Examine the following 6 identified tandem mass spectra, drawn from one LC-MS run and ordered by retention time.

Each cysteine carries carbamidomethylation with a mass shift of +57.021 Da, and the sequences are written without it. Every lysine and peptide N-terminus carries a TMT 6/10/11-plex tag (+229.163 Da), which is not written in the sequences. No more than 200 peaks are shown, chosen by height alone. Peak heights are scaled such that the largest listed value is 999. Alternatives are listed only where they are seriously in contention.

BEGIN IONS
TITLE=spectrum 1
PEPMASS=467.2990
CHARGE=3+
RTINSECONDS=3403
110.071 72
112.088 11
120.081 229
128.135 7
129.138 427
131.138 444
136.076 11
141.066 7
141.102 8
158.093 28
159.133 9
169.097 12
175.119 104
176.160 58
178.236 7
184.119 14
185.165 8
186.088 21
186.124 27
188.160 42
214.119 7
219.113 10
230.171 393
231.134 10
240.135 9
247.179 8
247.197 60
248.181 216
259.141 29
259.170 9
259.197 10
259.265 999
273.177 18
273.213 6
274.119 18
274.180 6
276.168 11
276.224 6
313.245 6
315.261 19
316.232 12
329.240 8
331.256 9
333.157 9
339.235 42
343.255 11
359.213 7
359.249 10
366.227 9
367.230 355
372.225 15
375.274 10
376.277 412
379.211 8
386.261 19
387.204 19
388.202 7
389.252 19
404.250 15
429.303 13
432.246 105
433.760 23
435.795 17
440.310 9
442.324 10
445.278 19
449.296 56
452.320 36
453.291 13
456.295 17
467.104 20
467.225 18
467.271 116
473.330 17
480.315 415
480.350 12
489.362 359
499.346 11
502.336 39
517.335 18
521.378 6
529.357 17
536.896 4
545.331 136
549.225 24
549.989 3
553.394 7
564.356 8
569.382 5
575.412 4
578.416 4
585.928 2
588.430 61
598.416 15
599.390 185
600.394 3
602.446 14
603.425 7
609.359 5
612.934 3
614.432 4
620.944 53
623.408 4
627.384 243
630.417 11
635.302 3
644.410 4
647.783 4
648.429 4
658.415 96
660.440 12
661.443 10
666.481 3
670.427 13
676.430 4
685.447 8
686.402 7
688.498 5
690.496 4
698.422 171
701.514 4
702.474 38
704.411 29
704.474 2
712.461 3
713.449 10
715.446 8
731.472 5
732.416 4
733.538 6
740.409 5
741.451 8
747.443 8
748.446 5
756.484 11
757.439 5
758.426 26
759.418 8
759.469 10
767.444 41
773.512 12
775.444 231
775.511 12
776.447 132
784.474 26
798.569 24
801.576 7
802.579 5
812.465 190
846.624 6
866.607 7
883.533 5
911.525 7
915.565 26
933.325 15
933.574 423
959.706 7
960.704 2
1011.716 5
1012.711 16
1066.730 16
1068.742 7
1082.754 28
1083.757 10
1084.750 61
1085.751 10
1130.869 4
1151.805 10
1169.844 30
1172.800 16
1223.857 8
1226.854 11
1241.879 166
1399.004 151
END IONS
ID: HLFANVIK - 0.99
Modifications: only the fixed ones
Backbone bonds with an ion: 7 of 7
From protein: Uncharacterized protein YjoA (yjoA, O34334)
Taxon: Bacillus subtilis
Matched peaks: y1 (376.277); y2 (489.362); y3 (588.430); y4 (702.474); y5 (773.512); y7²⁺ (517.335); b1 (367.230); b1²⁺ (184.119); b2 (480.315); b3 (627.384); b4 (698.422); b5 (812.465); b6 (911.525); y1-NH3 (359.249); y4-NH3 (685.447); y5-NH3 (756.484); a1 (339.235); a2 (452.320); a3 (599.390); a4 (670.427); a5 (784.474); a6 (883.533); int FAN (333.157); Imm-H (110.071); Imm-F (120.081); cleaved tag (230.171); reporter (128.135); reporter (129.138); reporter (131.138); a3+i (600.394)

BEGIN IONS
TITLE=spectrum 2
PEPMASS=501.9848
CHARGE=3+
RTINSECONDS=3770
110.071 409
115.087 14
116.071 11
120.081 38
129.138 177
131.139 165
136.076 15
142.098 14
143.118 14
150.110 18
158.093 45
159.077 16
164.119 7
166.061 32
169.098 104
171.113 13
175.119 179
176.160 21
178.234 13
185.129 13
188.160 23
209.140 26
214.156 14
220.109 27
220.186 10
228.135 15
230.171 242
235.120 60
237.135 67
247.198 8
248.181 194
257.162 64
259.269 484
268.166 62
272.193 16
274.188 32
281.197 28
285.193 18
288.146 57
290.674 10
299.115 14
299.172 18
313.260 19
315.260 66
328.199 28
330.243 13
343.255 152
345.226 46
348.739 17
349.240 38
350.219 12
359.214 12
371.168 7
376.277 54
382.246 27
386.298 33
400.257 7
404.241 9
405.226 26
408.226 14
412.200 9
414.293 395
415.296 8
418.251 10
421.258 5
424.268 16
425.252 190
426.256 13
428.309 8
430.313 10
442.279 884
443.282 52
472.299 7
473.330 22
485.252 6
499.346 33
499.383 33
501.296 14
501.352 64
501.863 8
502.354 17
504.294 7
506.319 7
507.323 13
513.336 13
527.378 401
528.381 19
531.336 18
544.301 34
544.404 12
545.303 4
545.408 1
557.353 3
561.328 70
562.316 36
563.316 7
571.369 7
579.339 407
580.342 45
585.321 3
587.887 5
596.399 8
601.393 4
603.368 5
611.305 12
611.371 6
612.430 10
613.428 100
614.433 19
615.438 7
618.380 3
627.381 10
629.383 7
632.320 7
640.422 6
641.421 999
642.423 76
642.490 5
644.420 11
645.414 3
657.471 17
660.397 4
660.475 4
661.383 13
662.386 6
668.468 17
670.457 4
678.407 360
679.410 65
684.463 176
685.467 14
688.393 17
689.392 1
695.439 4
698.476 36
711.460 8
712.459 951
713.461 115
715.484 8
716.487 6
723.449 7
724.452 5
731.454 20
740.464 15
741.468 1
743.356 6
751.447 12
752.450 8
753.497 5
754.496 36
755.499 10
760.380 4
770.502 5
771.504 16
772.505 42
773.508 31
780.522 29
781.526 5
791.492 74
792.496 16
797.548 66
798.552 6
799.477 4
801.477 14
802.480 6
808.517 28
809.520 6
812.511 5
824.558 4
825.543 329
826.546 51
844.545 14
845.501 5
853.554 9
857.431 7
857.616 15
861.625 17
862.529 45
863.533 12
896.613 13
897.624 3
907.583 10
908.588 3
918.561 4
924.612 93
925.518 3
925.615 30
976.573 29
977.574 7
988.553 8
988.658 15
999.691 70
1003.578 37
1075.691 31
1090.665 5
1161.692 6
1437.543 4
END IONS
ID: LALNAIVHPAVR isolated at M+1 - 0.99
Modifications: only the fixed ones
Backbone bonds with an ion: 11 of 11
From protein: Dephospho-CoA kinase (coaE, O34932)
Taxon: Bacillus subtilis
Matched peaks: y1 (175.119); y2 (274.188); y3 (345.226); y4 (442.279); y5 (579.339); y6 (678.407); y7 (791.492); y8 (862.529); y9 (976.573); b1 (343.255); b2 (414.293); b3 (527.378); b4 (641.421); b5 (712.459); b6 (825.543); b7 (924.612); b8²⁺ (531.336); y1-NH3 (158.093); y2-NH3 (257.162); y3-NH3 (328.199); y4-H2O (424.268); y4-NH3 (425.252); y5-NH3 (562.316); y6-NH3 (661.383); y8-NH3 (845.501); b5-NH3 (695.439); b6-NH3 (808.517); b7-NH3 (907.583); a1 (315.260); a2 (386.298); a3 (499.383); a4 (613.428); a5 (684.463); a6 (797.548); a7 (896.613); int AV-CO (143.118); int PA (169.098); int AV (171.113); int AL (185.129); int VH-CO (209.140); int LN (228.135); int HP (235.120); int VH (237.135); int PAV (268.166); int ALN (299.172); int IVH (350.219); int VHPA (405.226); int AIVH (421.258); Imm-H (110.071); cleaved tag (230.171); reporter (129.138); reporter (131.139); b2+i (415.296); y4-NH3+i (426.256); y4+i (443.282); b3+i (528.381); y5-NH3+i (563.316); y5+i (580.342); a4+i (614.433); a4+2i (615.438); b4+i (642.423); y6-NH3+i (662.386); y6+i (679.410); a5+i (685.467); b5+i (713.461); y7+i (792.496); a6+i (798.552); b6-NH3+i (809.520); b6+i (826.546); y8+i (863.533); a7+i (897.624); b7-NH3+i (908.588); b7+i (925.615); y9+i (977.574)

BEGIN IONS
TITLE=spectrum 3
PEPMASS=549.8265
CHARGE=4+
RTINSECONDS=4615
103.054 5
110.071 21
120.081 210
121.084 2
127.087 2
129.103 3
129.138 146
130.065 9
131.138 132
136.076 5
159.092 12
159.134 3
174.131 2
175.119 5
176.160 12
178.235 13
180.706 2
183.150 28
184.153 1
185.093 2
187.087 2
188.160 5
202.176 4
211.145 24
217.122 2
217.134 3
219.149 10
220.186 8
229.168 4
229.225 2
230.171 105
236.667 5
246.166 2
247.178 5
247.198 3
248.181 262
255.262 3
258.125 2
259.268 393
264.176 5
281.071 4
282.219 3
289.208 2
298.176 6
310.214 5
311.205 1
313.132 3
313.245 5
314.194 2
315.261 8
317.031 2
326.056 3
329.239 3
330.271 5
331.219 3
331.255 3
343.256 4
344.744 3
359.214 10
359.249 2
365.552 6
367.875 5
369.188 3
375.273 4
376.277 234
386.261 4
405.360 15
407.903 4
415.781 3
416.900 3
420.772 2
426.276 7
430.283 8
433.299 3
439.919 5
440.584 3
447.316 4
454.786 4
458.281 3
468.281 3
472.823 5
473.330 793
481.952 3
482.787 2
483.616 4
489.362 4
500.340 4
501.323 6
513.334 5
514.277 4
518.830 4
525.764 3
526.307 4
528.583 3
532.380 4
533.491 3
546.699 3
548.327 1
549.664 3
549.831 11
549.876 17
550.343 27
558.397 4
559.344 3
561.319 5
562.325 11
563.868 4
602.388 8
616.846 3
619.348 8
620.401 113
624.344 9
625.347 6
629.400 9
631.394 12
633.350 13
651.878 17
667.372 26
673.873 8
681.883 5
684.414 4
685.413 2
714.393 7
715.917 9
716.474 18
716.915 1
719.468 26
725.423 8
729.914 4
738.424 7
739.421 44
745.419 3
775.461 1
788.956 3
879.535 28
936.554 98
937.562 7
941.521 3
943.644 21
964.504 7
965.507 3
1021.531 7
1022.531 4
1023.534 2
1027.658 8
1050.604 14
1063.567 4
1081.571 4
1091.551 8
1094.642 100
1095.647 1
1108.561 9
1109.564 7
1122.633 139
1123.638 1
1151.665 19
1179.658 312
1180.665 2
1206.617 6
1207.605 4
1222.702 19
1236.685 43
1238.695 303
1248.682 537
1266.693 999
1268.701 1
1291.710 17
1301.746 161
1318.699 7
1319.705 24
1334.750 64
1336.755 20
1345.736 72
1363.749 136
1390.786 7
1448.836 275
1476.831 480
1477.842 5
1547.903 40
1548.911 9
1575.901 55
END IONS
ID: EKYGWGSPLVFPK isolated at M+1 - 0.99
Modifications: only the fixed ones
Backbone bonds with an ion: 12 of 12
From protein: Probable NADH-dependent butanol dehydrogenase 1 (yugJ, O05239)
Taxon: Bacillus subtilis
Matched peaks: y1 (376.277); y2 (473.330); y3 (620.401); y4 (719.468); b1 (359.214); b2 (716.474); b3 (879.535); b4 (936.554); b5 (1122.633); b6 (1179.658); b7 (1266.693); b8 (1363.749); b9 (1476.831); b10 (1575.901); y1-NH3 (359.249); y3-H2O (602.388); b7-H2O (1248.682); b8-H2O (1345.736); b9-H2O²⁺ (729.914); a1 (331.219); a5 (1094.642); a6 (1151.665); a7 (1238.695); a9 (1448.836); a10 (1547.903); int PL-CO (183.150); int SP (185.093); int PL (211.145); int SPL (298.176); int PLV (310.214); Imm-F (120.081); Imm-Y (136.076); Imm-W (159.092); cleaved tag (230.171); reporter (129.138); reporter (131.138); Imm-F+i (121.084); int PL-CO+i (184.153); b4+i (937.562); a5+i (1095.647); b5+i (1123.638); b6+i (1180.665); b9+i (1477.842); a10+i (1548.911)

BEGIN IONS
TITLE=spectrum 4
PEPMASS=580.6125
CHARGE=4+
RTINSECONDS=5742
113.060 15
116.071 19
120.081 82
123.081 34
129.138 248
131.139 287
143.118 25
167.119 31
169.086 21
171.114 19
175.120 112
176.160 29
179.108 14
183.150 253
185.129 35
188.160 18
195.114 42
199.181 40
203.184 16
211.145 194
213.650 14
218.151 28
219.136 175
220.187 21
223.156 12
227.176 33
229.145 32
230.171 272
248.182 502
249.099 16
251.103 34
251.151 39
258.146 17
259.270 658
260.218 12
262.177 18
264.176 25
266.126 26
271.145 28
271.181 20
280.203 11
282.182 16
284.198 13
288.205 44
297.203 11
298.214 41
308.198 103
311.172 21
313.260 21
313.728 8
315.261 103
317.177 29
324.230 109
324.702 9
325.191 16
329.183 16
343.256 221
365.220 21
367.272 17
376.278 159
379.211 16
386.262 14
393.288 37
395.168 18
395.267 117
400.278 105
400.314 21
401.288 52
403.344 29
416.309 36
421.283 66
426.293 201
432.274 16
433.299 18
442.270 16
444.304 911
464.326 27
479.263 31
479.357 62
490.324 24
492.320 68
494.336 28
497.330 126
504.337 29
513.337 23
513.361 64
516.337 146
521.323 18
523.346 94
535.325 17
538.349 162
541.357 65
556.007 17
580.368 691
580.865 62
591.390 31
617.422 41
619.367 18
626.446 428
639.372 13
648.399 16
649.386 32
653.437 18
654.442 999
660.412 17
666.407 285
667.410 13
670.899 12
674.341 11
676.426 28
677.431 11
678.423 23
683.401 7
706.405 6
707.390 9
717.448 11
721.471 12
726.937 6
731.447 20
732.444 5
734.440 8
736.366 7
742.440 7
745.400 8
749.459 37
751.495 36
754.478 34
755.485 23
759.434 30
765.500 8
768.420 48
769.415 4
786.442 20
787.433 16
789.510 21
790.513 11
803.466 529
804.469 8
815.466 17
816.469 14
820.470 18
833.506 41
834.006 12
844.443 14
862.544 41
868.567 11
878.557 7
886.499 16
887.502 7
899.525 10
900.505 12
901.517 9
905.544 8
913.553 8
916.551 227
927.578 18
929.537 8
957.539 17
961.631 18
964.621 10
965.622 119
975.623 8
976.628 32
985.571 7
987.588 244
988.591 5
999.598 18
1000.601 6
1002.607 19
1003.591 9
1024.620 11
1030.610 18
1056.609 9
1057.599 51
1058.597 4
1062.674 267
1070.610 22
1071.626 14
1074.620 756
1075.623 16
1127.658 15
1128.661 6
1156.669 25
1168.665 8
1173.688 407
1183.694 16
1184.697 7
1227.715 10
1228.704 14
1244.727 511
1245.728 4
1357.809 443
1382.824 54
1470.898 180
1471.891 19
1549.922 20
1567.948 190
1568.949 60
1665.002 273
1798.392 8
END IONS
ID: LTPIPPLLAVSALHQHLIR isolated at M+1 - 0.99
Modifications: only the fixed ones
Backbone bonds with an ion: 18 of 18
From protein: Glutamate synthase [NADPH] large chain (gltA, P39812)
Taxon: Bacillus subtilis
Matched peaks: y1 (175.120); y2 (288.205); y3 (401.288); y4 (538.349); y5 (666.407); y6 (803.466); y7 (916.551); y8 (987.588); y9 (1074.620); y10 (1173.688); y11 (1244.727); y12 (1357.809); y13 (1470.898); y14 (1567.948); y15 (1665.002); b1 (343.256); b2 (444.304); b3 (541.357); b4 (654.442); b5 (751.495); b7 (961.631); y2-NH3 (271.181); y4-NH3 (521.323); y5-NH3 (649.386); y5-NH3²⁺ (325.191); y6-NH3 (786.442); y7-NH3 (899.525); y9-H2O (1056.609); y9-NH3 (1057.599); y10-NH3 (1156.669); y12-NH3²⁺ (670.899); b2-H2O (426.293); b3-H2O (523.346); a1 (315.261); a2 (416.309); a3 (513.361); a4 (626.446); prec⁴⁺ (580.368); int AV-CO (143.118); int PP-CO (167.119); int AV (171.114); int PI-CO (183.150); int LA (185.129); int PP (195.114); int LL-CO (199.181); int PI (211.145); int LH-CO (223.156); int LL (227.176); int LH (251.151); int AVS (258.146); int HQ (266.126); int LAV (284.198); int LLA (298.214); int PIP (308.198); int PLL (324.230); int AVSA (329.183); int LHQ (379.211); int PLLA (395.267); int IPPL (421.283); int PPLLA (492.320); int PLLAV (494.336); int PPLLAV (591.390); cleaved tag (230.171); reporter (129.138); reporter (131.139); y5+i (667.410); y6+i (804.469); y8+i (988.591); y9-NH3+i (1058.597); y9+i (1075.623); y11+i (1245.728); y13+i (1471.891); y14+i (1568.949)

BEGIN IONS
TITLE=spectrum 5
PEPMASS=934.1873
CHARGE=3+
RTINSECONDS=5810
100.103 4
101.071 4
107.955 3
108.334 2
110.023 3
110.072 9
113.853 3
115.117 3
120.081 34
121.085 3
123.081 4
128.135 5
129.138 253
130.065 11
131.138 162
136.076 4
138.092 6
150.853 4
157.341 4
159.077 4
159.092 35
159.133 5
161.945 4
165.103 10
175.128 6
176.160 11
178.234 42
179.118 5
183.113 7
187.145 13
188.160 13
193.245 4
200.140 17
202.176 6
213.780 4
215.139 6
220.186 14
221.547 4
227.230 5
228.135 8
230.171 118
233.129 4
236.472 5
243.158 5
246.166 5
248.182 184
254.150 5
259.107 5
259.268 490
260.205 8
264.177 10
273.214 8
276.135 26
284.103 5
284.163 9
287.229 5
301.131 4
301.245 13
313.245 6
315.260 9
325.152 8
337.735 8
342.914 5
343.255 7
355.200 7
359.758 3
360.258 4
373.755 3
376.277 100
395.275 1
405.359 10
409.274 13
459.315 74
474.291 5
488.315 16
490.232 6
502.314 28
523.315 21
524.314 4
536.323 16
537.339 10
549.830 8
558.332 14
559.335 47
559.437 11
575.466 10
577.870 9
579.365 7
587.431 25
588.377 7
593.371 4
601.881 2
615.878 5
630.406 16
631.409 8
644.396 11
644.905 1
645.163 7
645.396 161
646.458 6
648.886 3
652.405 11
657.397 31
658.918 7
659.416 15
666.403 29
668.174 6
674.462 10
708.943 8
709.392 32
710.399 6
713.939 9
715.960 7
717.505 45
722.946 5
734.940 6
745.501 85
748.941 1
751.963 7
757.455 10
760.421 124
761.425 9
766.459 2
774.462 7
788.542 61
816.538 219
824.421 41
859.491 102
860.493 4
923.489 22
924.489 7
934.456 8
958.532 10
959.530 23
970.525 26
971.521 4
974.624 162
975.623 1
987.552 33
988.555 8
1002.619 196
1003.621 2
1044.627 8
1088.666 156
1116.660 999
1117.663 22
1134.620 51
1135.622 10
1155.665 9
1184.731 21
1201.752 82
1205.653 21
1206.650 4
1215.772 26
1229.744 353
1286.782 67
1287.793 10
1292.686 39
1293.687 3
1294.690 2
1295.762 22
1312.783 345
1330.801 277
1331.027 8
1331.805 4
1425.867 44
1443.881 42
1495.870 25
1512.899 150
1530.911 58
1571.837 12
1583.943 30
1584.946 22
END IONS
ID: KSAAWNITLSAFQVDWM(ox)K isolated at M+1 - 0.98
Modifications: oxidation on M17
Backbone bonds with an ion: 15 of 17
From protein: Alanine racemase 2 (alr2, P94494)
Taxon: Bacillus subtilis
Matched peaks: y1 (376.277); y2 (523.315); y3 (709.392); y3²⁺ (355.200); y4 (824.421); y5 (923.489); b1 (587.431); b2 (674.462); b2²⁺ (337.735); b3 (745.501); b4 (816.538); b5 (1002.619); b6 (1116.660); b7 (1229.744); b8 (1330.801); b9 (1443.881); b10 (1530.911); y2-CH4SO (459.315); y3-CH4SO (645.396); y4-CH4SO (760.421); y5-CH4SO (859.491); y6-CH4SO (987.552); y7-CH4SO (1134.620); y8-CH4SO (1205.653); y9-CH4SO (1292.686); b6-H2O²⁺ (549.830); b8-H2O (1312.783); b9-H2O (1425.867); b10-H2O (1512.899); b11-H2O (1583.943); a1 (559.437); a3 (717.505); a4 (788.542); a5 (974.624); a6 (1088.666); a7 (1201.752); int SA (159.077); int IT-CO (187.145); int NI-CO (200.140); int IT (215.139); int NI (228.135); int FQ (276.135); int WN (301.131); int FQVD (490.232); Imm-Q (101.071); Imm-F (120.081); Imm-W (159.092); cleaved tag (230.171); reporter (128.135); reporter (129.138); reporter (131.138); Imm-F+i (121.085); y2+i (524.314); y3+i (710.399); y4-CH4SO+i (761.425); y5-CH4SO+i (860.493); y5+i (924.489); a5+i (975.623); y6-CH4SO+i (988.555); b5+i (1003.621); b6+i (1117.663); y7-CH4SO+i (1135.622); y8-CH4SO+i (1206.650); y9-CH4SO+i (1293.687); y9-CH4SO+2i (1294.690); b8+i (1331.805); b11-H2O+i (1584.946)

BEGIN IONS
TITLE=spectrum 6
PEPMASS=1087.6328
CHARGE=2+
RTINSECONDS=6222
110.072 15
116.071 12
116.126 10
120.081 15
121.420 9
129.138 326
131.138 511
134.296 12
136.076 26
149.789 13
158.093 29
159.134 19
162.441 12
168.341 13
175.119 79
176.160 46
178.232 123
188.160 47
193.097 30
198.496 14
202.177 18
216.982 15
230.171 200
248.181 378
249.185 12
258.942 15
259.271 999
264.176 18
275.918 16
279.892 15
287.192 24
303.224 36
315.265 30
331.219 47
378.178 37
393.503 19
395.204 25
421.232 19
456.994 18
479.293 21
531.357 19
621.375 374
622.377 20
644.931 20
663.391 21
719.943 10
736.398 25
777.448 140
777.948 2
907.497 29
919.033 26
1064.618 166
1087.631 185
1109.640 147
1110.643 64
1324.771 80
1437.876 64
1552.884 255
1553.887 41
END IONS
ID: TFNKDFLIDLIGYR isolated at M+1 - 0.99
Modifications: only the fixed ones
Backbone bonds with an ion: 7 of 13
From protein: 2-oxoglutarate dehydrogenase E1 component (odhA, P23129)
Taxon: Bacillus subtilis
Matched peaks: y1 (175.119); y3 (395.204); y5 (621.375); y6 (736.398); y9 (1109.640); b1 (331.219); b5 (1064.618); b7 (1324.771); b9 (1552.884); y1-NH3 (158.093); y3-NH3 (378.178); a1 (303.224); Imm-F (120.081); Imm-Y (136.076); cleaved tag (230.171); reporter (129.138); reporter (131.138); y5+i (622.377); y9+i (1110.643); b9+i (1553.887)

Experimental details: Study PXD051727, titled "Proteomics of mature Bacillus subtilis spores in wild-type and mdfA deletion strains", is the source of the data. The material is from Bacillus subtilis PY79. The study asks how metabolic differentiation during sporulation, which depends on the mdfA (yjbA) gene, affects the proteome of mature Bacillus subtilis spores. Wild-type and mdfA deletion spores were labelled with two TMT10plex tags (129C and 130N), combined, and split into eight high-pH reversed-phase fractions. Sample conditions: strain: PY79; material: mature spores; extract: high pH reversed-phase peptide fraction; fraction: 8. The proteins had been digested by trypsin. What were the spectra measured on? Orbitrap Fusion.